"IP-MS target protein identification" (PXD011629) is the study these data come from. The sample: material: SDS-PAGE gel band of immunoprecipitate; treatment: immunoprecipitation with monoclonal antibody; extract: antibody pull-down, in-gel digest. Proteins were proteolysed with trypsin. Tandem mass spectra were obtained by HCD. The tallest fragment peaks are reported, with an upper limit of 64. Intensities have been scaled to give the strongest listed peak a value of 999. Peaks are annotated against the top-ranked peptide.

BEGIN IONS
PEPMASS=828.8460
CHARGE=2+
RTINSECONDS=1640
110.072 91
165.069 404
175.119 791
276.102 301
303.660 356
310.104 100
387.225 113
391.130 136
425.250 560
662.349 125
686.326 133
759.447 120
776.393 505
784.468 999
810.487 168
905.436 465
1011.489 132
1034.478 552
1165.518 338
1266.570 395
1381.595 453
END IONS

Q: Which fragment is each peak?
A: {"y1": 175.12, "b2": 276.10, "b3": 391.13, "y6": 662.35, "y7": 776.39, "y8": 905.44, "y9": 1034.48, "y10": 1165.52, "y11": 1266.57, "y12": 1381.60}

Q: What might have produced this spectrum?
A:
  M(ox)QDTMEENSESALR [very high, 99%]

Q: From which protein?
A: Tyrosine-protein phosphatase non-receptor type 2 (PTPN2, P17706, Homo sapiens), residues 337 to 350.